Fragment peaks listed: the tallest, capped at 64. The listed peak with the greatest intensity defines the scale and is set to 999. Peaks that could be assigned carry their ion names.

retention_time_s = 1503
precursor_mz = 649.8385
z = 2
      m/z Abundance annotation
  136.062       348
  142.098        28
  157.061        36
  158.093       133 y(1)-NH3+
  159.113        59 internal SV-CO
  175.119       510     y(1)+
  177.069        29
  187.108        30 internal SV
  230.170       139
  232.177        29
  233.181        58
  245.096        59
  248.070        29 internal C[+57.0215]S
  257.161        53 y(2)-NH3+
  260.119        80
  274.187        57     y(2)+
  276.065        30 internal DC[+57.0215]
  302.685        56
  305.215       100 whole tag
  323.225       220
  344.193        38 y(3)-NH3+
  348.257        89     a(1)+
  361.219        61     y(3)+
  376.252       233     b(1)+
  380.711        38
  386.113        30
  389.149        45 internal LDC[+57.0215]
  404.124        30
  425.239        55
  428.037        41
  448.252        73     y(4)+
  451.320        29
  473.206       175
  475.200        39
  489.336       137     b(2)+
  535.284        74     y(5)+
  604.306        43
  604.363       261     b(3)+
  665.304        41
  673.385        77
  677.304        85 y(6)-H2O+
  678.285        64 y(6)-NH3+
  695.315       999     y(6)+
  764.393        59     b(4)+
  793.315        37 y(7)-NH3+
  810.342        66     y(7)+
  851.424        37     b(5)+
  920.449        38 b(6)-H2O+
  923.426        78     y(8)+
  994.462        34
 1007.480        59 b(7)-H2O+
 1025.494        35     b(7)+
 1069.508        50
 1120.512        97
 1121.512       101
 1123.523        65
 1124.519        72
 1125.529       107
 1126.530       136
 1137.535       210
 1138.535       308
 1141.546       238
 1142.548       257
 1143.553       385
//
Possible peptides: {"[+304.2071]-ALDC[+57.0215]SSSVR": 0.99}
Calculated mass: 1297.6621 Da; Precursor mass error: +0.3 ppm; Bond coverage: 8 of 8; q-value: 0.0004

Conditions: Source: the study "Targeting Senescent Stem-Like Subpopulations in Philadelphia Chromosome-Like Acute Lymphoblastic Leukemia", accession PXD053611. The sample was taken from Mus musculus. The sample: run type: fraction series; material: leukemia cells from xenograft; health: CRLF2-rearranged Ph-like B-cell acute lymphoblastic leukemia; treatment: ruxolitinib in vivo; extract: TiO2 phosphopeptide enrichment; mixed channels: ruxolitinib 0, 3, 7, 28, 56 days in two xenograft models; fraction: 17. enzyme=trypsin. Note that the data were acquired on Q Exactive HF with HCD fragmentation.